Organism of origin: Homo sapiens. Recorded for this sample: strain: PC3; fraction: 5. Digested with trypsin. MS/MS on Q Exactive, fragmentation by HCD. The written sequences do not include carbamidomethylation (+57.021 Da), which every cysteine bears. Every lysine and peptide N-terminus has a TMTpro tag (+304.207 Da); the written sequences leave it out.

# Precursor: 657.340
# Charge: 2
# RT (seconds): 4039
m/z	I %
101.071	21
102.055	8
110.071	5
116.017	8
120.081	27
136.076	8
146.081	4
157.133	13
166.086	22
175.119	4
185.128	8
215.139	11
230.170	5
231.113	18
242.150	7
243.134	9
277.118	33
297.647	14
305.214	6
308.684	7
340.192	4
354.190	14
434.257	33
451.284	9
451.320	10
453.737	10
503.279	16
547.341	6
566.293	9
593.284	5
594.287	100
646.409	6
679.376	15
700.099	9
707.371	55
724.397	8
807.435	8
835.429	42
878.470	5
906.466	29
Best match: ECLQALEF
Estimated probability: 0.99
Modified residues: only the fixed ones; Elemental formula: C52[13C]7H93N11[15N]2O18S; Monoisotopic mass: 1312.6658 Da; Bonds covered: 6 of 7; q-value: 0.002; Observed mass: 1312.665 Da; Peptide ends: one end was not made by the enzyme; Residues the ladder does not order: L6-E7
Peaks accounted for: y1 at 166.09; b1 at 434.26; b2 at 594.29; b3 at 707.37; b4 at 835.43; b5 at 906.47; y2-H2O at 277.12; a2 at 566.29; a3 at 679.38; a4 at 807.44; a5 at 878.47; int(AL-CO) at 157.13; int(AL) at 185.13; int(LE-CO) at 215.14; int(LQ) at 242.15; int(LE) at 243.13; imm(Q) at 101.07; imm(E) at 102.06; imm(F) at 120.08; tag ion at 305.21